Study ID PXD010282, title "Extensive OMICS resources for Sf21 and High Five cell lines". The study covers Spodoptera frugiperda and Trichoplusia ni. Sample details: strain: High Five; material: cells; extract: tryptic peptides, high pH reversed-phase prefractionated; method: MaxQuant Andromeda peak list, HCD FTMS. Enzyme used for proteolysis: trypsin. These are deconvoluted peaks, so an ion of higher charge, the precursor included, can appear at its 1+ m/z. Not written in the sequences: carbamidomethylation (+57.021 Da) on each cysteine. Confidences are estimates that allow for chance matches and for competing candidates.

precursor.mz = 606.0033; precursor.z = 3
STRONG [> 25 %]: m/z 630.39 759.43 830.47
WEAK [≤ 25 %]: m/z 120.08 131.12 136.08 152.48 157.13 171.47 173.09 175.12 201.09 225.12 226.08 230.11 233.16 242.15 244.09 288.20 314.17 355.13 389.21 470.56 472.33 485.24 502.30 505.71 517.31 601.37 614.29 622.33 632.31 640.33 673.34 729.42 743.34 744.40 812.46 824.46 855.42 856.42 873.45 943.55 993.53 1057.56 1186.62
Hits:
* IQFLQNEIAELQTIR, probability 99%
Modifications: none
Molecular formula: C81H134N22O25
Calculated monoisotopic mass: 1814.9890 Da
Precursor error: -0.5 ppm
Share of listed intensity explained: 86%
Bond coverage: 11 of 14
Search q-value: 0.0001
Organism: Trichoplusia ni
Peak annotations:
175.12 → y1 +R
288.20 → y2 +I
517.31 → y4 +QT
630.39 → y5 +L
759.43 → y6 +E
830.47 → y7 +A
943.55 → y8 +I
242.15 → b2 +IQ
389.21 → b3 +F
502.30 → b4 +L
744.40 → b6 +QN
873.45 → b7 +E
1057.56 → b9 +IA
1186.62 → b10 +E
812.46 → y7-H2O
225.12 → b2-NH3
855.42 → b7-H2O
856.42 → b7-NH3
173.09 → int(AE-CO)
201.09 → int(AE)
226.08 → int(NE-H2O)
230.11 → int(QT)
244.09 → int(NE)
314.17 → int(EIA)
485.24 → int(LQNE)
120.08 → immonium F